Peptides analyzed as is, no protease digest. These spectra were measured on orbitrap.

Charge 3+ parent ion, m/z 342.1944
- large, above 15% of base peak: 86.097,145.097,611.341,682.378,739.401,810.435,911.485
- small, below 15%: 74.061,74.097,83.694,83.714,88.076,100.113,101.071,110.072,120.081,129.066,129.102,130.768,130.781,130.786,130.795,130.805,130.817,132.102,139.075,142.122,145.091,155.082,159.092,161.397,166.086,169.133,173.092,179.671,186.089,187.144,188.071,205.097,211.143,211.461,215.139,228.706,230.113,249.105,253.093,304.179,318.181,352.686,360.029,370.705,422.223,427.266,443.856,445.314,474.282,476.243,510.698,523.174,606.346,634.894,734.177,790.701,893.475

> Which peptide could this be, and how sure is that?
#1 ITAGAHRLW [secure, 99%]

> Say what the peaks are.
86.097 (imm L/I), 739.401 (y6), 810.435 (y7), 611.341 (y4), 145.097 (internal-TA-CO), 911.485 (y8), 682.378 (y5), 173.092 (internal-TA), 474.282 (y3), 893.475 (y8-H2O), 110.072 (imm H), 230.113 (internal-TAG), 74.061 (imm T), 159.092 (imm W), 187.144 (a2), 205.097 (y1), 101.071 (internal-AG-CO), 422.223 (internal-GAHR), 129.066 (internal-AG), 215.139 (b2), 318.181 (y2), 155.082 (internal-TA-H2O)

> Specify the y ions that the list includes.
y1, y2, y3, y4, y5, y6, y7 and y8.